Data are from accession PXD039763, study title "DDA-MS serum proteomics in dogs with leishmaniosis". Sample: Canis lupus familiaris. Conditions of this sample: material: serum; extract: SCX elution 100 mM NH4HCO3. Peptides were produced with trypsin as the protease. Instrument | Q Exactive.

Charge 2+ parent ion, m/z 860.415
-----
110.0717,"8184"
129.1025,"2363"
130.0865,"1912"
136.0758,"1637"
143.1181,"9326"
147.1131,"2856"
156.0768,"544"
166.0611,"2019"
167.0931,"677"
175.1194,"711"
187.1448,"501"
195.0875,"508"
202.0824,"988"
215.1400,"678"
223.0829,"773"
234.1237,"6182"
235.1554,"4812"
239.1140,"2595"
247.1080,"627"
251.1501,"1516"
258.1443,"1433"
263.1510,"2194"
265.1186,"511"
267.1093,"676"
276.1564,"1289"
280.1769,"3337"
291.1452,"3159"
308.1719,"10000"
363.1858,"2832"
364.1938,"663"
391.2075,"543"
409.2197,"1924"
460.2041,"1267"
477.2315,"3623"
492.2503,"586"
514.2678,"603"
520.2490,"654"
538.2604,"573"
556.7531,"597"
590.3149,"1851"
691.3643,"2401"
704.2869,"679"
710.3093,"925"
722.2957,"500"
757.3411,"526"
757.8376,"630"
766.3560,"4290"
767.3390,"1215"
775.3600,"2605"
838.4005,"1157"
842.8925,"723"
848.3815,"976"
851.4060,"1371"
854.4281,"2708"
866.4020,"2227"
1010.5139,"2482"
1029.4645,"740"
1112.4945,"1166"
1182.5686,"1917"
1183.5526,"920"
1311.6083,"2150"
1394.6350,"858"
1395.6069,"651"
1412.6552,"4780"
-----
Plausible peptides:
1. (cam)-LHTEGDGVYTLNSEK	40%
2. LH(cam)TEGDGVYTLNSEK	35%
Matched peaks, assuming the first:
ion	m/z
y1	147.1131
y2	276.1564
y3	363.1858
y4	477.2315
y5	590.3149
y6	691.3643
y7	854.4281
y9	1010.5139
y11	1182.5686
y12	1311.6083
y13	1412.6552
y14(2+)	775.3600
b2	308.1719
b3	409.2197
b4	538.2604
b6	710.3093
b7	767.3390
b8	866.4020
b9	1029.4645
y1-H2O	129.1025
y1-NH3	130.0865
y2-H2O	258.1443
y4-NH3	460.2041
y13-H2O	1394.6350
y14-H2O(2+)	766.3560
b3-H2O	391.2075
b4-H2O	520.2490
b8-H2O	848.3815
b10-H2O	1112.4945
b10-H2O(2+)	556.7531
a1	143.1181
a2	280.1769
a8	838.4005
prec-H2O(2+)	851.4060
internal TL-CO	187.1448
internal NS	202.0824
internal TL	215.1400
internal HT	239.1140
internal YT-H2O	247.1080
internal YT	265.1186
immonium H	110.0717
immonium Y	136.0758